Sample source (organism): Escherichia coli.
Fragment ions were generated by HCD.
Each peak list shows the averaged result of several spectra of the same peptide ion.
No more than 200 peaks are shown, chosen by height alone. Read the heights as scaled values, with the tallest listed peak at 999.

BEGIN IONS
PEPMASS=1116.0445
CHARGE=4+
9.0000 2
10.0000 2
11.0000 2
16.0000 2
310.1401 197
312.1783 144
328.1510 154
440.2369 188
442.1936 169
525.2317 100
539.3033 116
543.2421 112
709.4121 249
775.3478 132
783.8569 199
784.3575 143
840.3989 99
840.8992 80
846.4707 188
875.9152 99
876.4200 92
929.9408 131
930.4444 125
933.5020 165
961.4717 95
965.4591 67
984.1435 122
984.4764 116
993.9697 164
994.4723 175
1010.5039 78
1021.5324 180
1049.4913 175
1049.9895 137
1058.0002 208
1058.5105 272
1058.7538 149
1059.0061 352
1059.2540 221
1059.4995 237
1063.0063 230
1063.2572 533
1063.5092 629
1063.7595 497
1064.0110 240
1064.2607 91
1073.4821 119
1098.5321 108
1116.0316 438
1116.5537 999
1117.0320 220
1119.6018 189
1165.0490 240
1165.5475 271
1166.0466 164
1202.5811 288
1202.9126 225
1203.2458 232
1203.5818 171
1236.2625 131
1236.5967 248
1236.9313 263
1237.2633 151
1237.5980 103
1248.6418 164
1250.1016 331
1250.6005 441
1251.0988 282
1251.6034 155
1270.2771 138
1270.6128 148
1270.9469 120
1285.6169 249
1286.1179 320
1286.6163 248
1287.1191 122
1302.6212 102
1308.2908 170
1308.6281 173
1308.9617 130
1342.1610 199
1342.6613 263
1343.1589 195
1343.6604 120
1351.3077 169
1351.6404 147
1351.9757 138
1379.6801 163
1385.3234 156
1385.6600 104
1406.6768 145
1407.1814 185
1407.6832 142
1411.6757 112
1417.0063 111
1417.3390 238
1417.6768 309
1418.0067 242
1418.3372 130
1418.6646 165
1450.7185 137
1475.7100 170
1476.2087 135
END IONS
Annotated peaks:
ion	m/z
y(2)	312.1783
y(3)	440.2369
y(4)	539.3033
y(6)	709.4121
y(7)	846.4707
y(8)	933.5020
y(10)	1119.6018
y(11)	1248.6418
y(12)	1379.6801
y(13)	1450.7185
y(16)^2	929.9408
y(17)^2	965.4591
y(18)^2	993.9697
y(19)^2	1058.0002
y(21)^2	1165.0490
y(23)^2	1250.1016
y(25)^2	1342.1610
y(26)^2	1406.6768
y(34)^3	1202.5811
y(35)^3	1236.2625
y(40)^3	1417.0063
y(40)^4	1063.0063
b(13)	1285.6169
b(20)^2	1010.5039
b(38)^3	1308.2908
y(19)-NH3^2	1049.4913
precursor^4	1116.0316
int PTE-H2O	310.1401
int PTE	328.1510
int PTEN	442.1936
int PTENT	543.2421
y(16)^2 iso1	930.4444
y(18)^2 iso1	994.4723
y(19)-NH3^2 iso1	1049.9895
y(19)^2 iso1	1058.5105
y(19)^2 iso2	1059.0061
y(19)^2 iso3	1059.4995
y(40)^4 iso1	1063.2572
y(40)^4 iso2	1063.5092
y(40)^4 iso3	1063.7595
y(21)^2 iso1	1165.5475
y(21)^2 iso2	1166.0466
y(34)^3 iso1	1202.9126
y(34)^3 iso2	1203.2458
y(34)^3 iso3	1203.5818
y(35)^3 iso1	1236.5967
y(35)^3 iso2	1236.9313
y(35)^3 iso3	1237.2633
y(23)^2 iso1	1250.6005
y(23)^2 iso2	1251.0988
y(23)^2 iso3	1251.6034
b(13) iso1	1286.6163
b(38)^3 iso1	1308.6281
b(38)^3 iso2	1308.9617
y(25)^2 iso1	1342.6613
y(25)^2 iso2	1343.1589
y(25)^2 iso3	1343.6604
y(26)^2 iso1	1407.1814
y(26)^2 iso2	1407.6832
y(40)^3 iso1	1417.3390
y(40)^3 iso2	1417.6768
y(40)^3 iso3	1418.0067
Likeliest peptide: VIPTENTTGSAVDVQHELAGLVDQGATFC[Carbamidomethyl]AMEVSSHGLVQHR [firm]
Formula: C189H302N56O65S2 | Matched intensity: 69% | Bond coverage: 23 of 41 | Taxon: Escherichia coli | Order not shown by the fragments: V1-I2, P3-T7, G9-D13, V14-H16, L18-A19, V22-D23, T27-C29, V33-S34, G37-L38, H41-R42